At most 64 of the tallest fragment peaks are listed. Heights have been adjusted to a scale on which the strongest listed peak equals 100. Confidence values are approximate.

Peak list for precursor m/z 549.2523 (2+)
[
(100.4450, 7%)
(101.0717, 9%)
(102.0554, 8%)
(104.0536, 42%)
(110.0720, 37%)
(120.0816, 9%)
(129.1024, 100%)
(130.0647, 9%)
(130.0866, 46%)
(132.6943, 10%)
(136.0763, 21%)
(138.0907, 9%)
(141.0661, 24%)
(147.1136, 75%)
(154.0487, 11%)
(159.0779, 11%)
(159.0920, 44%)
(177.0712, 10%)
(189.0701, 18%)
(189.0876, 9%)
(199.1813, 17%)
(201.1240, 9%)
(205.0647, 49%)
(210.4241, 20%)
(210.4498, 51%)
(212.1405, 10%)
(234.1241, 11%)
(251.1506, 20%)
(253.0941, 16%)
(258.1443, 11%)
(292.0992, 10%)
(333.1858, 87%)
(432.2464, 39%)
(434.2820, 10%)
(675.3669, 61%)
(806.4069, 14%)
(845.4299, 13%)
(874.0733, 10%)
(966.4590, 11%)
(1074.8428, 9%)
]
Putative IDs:
1) M[Oxidation]GSMGSVVGEK 80%
2) MGSM[Oxidation]GSVVGEK 15%
Positional isomers that this scan does not fully resolve.
From protein: Acetyl-coenzyme A carboxylase carboxyl transferase subunit beta (accD, C0SP93)
Species: Bacillus subtilis
Measured neutral mass: 1096.490 Da
Interpreted peaks for the leading candidate:
E immonium 102.0554
M immonium 104.0536
y1-H2O 129.1024
y1-NH3 130.0866
b2-CH4SO 141.0661
y1 147.1136
a2 177.0712
b2 205.0647
y2-H2O 258.1443
b3 292.0992
y4 432.2464
y7 675.3669
y8 806.4069

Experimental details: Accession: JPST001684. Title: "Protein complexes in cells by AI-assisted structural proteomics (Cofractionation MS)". This one is from Bacillus subtilis subsp. subtilis str. 168. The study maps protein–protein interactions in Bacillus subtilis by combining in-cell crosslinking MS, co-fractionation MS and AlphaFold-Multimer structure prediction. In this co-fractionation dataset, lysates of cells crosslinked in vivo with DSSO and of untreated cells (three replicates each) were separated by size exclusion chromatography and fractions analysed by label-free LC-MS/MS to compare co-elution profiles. The sample: strain: 168. Protease for the digest: trypsin. The data come from Q Exactive.